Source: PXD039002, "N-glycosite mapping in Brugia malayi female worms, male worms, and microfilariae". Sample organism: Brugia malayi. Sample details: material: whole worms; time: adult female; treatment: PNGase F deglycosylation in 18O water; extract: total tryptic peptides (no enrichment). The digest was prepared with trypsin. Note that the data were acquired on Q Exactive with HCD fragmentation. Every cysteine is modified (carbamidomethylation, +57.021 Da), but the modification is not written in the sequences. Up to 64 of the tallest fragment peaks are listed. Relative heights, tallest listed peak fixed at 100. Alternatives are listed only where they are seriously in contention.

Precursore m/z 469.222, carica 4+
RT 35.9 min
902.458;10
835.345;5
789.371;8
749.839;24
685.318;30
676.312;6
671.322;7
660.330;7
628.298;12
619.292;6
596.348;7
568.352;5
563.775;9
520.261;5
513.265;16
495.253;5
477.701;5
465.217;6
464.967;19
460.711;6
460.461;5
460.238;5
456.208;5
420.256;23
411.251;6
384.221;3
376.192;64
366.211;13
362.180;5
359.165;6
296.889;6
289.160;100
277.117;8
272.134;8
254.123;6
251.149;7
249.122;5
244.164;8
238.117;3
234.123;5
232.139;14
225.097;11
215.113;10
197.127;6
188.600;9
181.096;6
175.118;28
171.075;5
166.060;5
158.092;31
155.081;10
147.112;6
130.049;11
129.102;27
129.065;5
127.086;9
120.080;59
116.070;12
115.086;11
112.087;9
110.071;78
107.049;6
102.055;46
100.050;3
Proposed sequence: KGPTEFEIHSENESGGR (0.99)
Chemical formula: C78H120N24O30
Calculated mass: 1872.8602 Da
Explained intensity: 77%
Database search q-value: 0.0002
Organism: Brugia malayi
Measured neutral mass: 1872.859 Da
Residues the ladder does not order: K1-T4
Assignments: y3 at 289.160 | imm(H) at 110.071 | y4 at 376.192 | imm(F) at 120.080 | imm(E) at 102.055 | y1-NH3 at 158.092 | b12++ at 685.318 | y1 at 175.118 | b13++ at 749.839 | precursor-NH3++++ at 464.967 | b5 at 513.265 | y2 at 232.139 | b4-H2O at 366.211 | b11++ at 628.298 | internal-HS at 225.097 | internal-GP at 155.081 | y2-NH3 at 215.113 | b8 at 902.458 | y4++ at 188.600 | b10++ at 563.775 | internal-GP-CO at 127.086 | imm(R-NH3) at 112.087 | y3-NH3 at 272.134 | b7 at 789.371 | internal-EF at 277.117 | b6 at 660.330 | internal-IH at 251.149 | b11-H2O++ at 619.292 | precursor-NH3++++ M+1 at 465.217 | y4-NH3 at 359.165 | b12-H2O++ at 676.312 | b9++ at 520.261 | y8 at 835.345 | internal-EF-CO at 249.122 | b5-H2O at 495.253 | y9-H2O++ at 477.701 | b4 at 384.221